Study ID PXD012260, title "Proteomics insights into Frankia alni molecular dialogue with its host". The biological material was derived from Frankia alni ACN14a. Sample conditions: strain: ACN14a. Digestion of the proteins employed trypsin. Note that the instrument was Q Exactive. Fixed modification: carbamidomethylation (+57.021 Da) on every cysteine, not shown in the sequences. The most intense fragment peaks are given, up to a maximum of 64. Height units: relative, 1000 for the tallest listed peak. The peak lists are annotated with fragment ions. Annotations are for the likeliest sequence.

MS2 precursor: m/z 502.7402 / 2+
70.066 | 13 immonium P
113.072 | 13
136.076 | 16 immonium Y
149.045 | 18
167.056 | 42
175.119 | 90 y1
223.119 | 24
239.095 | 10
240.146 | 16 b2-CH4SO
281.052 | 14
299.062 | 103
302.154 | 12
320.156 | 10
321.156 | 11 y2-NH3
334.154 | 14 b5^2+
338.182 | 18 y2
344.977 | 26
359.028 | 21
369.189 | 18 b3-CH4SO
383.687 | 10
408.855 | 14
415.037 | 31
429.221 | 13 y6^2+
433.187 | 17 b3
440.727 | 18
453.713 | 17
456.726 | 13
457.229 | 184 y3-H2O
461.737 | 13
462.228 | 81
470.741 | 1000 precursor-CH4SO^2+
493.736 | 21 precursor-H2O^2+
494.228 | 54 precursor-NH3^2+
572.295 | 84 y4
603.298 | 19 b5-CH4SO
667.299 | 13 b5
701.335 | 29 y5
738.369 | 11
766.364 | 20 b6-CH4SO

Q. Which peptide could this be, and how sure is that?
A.
  M(ox)REPHYR	99%

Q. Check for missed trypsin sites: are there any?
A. Yes: after R2 (1 in all).

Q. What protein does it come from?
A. Small ribosomal subunit protein bS16 (rpsP, Q0RDP2), residues 13 to 19.